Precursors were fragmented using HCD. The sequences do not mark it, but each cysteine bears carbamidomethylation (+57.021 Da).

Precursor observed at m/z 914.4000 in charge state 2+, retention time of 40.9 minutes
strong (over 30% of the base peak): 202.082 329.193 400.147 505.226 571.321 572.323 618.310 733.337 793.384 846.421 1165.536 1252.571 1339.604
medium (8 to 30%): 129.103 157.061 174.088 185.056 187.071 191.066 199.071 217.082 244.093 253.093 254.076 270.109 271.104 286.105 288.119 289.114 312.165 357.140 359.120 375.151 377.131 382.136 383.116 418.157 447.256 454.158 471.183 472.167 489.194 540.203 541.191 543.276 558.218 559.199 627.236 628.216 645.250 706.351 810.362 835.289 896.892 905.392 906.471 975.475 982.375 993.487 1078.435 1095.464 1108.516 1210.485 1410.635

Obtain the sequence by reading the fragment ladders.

A precursor at m/z 914.4000 with charge 2+ means a neutral mass of 1826.785 Da.

y-ion ladder, read starting at the C-terminus, from H2O plus a proton (19.018):
y2 191.066: +172.048 = a gap that may be D + G (this step gives no order)
y 377.131: +186.065 = a gap that may be W, or A + D, or E + G (this step gives no order)
y 505.226: +128.095 = K
y 618.310: +113.084 = L/I
y 733.337: +115.027 = D
y 846.421: +113.084 = L/I
y 993.487: +147.066 = F
y 1108.516: +115.029 = D
y 1165.536: +57.020 = G
y 1252.571: +87.035 = S
y 1339.604: +87.033 = S
y 1410.635: +71.031 = A
Going from the last y ion to the whole peptide (MH+): 417.16 = a gap (residues unknown)

Beginning at a proton (1.007), read the b ions from the N-terminus:
b2 202.082: +201.075 = a gap that may be N + S (this step gives no order)
b3 289.114: +87.032 = S
b4 418.157: +129.043 = E
b5 489.194: +71.037 = A
b 982.375: +493.181 = a gap (residues unknown)
b 1095.464: +113.089 = L/I
b 1210.485: +115.021 = D

So far the sequence reads [201.075]SEASSGDFLDLK[186.065][172.048], with masses in place of the unread parts. Any L could be I.

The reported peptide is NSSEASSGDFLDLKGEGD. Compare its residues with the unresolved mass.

- NS: calculated 201.075, observed 201.075
- GE: calculated 186.064, observed 186.065
- GD: calculated 172.048, observed 172.048
The peptide's calculated mass is 1826.781 Da.

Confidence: 99%
Peak labels:
a(2)	174.09
b(2)-17	185.06
int(GE)	187.07
y(2)	191.07
int(SE-18)	199.07
b(2)	202.08
int(SE)	217.08
int(GEG)	244.09
int(SEA-18)	270.11
b(3)-18	271.10
int(SEA)	288.12
b(3)	289.11
y(4)-18	359.12
int(SSEA)	375.15
y(4)	377.13
b(4)-18	400.15
b(4)	418.16
b(5)-18	471.18
b(5)-17	472.17
b(5)	489.19
y(5)	505.23
b(6)-18	558.22
b(6)-17	559.20
y(6)	618.31
b(7)-18	645.25
y(7)	733.34
b(16)-18^2+	810.36
y(8)	846.42
precursor-18^2+	905.39
y(9)-18	975.48
b(10)	982.38
y(9)	993.49
b(11)-17	1078.44
b(11)	1095.46
y(10)	1108.52
y(11)	1165.54
b(12)	1210.49
y(12)	1252.57
y(13)	1339.60
y(14)	1410.64